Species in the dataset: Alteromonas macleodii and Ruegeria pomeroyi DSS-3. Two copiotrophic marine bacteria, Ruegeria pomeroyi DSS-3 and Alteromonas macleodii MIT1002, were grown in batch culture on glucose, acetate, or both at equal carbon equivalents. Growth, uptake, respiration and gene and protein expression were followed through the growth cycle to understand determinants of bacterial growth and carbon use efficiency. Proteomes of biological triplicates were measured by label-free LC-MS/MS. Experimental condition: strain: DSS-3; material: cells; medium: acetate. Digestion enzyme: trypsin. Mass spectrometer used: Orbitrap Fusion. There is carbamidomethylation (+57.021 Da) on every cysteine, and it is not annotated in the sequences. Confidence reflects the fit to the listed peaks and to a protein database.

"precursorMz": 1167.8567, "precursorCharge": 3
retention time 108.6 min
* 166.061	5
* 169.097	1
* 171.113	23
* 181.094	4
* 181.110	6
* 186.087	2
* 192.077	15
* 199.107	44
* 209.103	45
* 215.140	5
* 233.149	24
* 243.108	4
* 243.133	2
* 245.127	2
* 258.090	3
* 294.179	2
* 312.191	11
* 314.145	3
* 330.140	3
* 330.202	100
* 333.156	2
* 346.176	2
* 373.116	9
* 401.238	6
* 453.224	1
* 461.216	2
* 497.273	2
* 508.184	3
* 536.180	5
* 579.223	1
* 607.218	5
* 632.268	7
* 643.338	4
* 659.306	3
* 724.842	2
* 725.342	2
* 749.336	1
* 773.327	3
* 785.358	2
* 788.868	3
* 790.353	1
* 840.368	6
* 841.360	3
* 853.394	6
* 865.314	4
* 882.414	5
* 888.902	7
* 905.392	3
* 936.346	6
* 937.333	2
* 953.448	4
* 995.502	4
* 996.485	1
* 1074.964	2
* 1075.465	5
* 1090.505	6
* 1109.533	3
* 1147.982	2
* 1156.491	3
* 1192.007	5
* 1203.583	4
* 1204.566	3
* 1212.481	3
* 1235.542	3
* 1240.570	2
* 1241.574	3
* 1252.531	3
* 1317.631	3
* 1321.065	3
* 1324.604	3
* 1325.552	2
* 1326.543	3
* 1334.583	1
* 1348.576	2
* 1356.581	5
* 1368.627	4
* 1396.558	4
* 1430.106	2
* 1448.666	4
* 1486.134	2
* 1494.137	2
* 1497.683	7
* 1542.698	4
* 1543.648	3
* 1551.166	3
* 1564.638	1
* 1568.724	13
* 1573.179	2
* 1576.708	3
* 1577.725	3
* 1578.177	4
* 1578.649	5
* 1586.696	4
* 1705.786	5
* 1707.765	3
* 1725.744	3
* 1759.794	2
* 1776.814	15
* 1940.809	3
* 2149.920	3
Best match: AHPFTGNDLHLNMQEAPCDYASGNAFQGGAPTI
Certainty: 99%
Not ruled out: nothing close
Chemical formula: C151H221N43O50S2
Explained intensity: 74%
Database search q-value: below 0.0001
Residues whose order the peaks leave open: A1-H2, P3-F4, T5-N7, P17-D19, G23-N24, T32-I33
Fragment ions:
233.149	y2
330.202	y3
401.238	y4
643.338	y7
1725.744	y17
209.103	b2
453.224	b4
725.342	b7
840.368	b8
953.448	b9
1090.505	b10
1203.583	b11
1317.631	b12
1448.666	b13
724.842	b13^2
1576.708	b14
788.868	b14^2
1705.786	b15
853.394	b15^2
1776.814	b16
888.902	b16^2
1074.964	b19^2
1156.491	b20^2
1192.007	b21^2
1235.542	b22^2
1321.065	b24^2
1356.581	b25^2
1430.106	b26^2
1494.137	b27^2
1551.166	b29^2
1586.696	b30^2
215.140	y2-18
312.191	y3-18
497.273	y6-18
1707.765	y17-18
1759.794	b16-17
1147.982	b20-17^2
1578.177	b30-17^2
181.110	a2
169.097	int(AP)
171.113	int(PT-28)
186.087	int(NA)
199.107	int(PT)
243.108	int(GNA)
245.127	int(PF)
258.090	int(PC)
314.145	int(QGGA)
330.140	int(ASGN)
333.156	int(NAF)
346.176	int(PFT)
373.116	int(PCD)
461.216	int(NAFQ)
536.180	int(PCDY)
607.218	int(PCDYA)
632.268	int(PFTGND)
1075.465	b19^2 M+1